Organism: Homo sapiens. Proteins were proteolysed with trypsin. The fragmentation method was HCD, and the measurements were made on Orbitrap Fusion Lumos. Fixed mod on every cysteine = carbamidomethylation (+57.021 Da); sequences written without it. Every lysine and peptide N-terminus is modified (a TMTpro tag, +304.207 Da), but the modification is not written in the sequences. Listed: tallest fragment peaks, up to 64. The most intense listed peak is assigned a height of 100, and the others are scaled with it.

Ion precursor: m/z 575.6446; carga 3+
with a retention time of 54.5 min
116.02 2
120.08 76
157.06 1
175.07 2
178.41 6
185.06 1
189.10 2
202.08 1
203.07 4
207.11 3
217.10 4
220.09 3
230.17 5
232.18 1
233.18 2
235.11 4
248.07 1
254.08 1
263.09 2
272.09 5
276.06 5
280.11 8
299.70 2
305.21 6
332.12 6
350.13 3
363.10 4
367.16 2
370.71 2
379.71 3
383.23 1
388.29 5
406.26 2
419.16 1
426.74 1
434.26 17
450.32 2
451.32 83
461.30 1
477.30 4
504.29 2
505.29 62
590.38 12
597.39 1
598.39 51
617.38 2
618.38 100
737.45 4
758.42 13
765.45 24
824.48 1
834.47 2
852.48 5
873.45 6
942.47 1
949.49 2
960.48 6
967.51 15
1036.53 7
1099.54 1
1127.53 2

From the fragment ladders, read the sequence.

The precursor's neutral mass is 1723.912 Da, given m/z 575.6446 and charge 3+.

y series, C-terminal residue first, counted from water plus a proton (19.018):
y1 451.32: +432.30 = K(+304.21)
y2 598.39: +147.07 = F
y3 758.42: +160.03 = C(+57.02)
y4 873.45: +115.03 = D
y5 960.48: +87.03 = S
Delta mass, final y ion to intact peptide (MH+): 764.44 = a gap that this step does not resolve

b ladder, read from the N-terminal end, beginning with a proton (1.007):
b1 434.26: +433.25 = E with the terminal +304.21
b2 505.29: +71.03 = A
b3 618.38: +113.09 = L/I
b4 765.45: +147.07 = F
b5 852.48: +87.03 = S
b6 967.51: +115.03 = D
b7 1127.53: +160.02 = C(+57.02)
Last b ion to MH+ minus water: 579.38 = a gap consistent with F + K(+304.21)

Peptide: EAIFSDCFK | calculated mass: 1723.910 Da. The masses do not tell L from I, so that choice is not read from the ladders.

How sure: 99%
Interpreted peaks:
y1	451.32
y2	598.39
y2(2+)	299.70
y3	758.42
y3(2+)	379.71
y4	873.45
y5	960.48
b1	434.26
b2	505.29
b3	618.38
b4	765.45
b5	852.48
b6	967.51
b7	1127.53
y5-H2O	942.47
b5-H2O	834.47
b6-H2O	949.49
a1	406.26
a2	477.30
a3	590.38
a4	737.45
a5	824.48
a7	1099.54
internal-SD-CO	175.07
internal-SD-H2O	185.06
internal-SD	203.07
internal-FS-CO	207.11
internal-FS-H2O	217.10
internal-FS	235.11
internal-DC-CO	248.07
internal-DC	276.06
internal-FSD-H2O	332.12
internal-FSD	350.13
internal-SDC	363.10
imm(F)	120.08
whole tag	305.21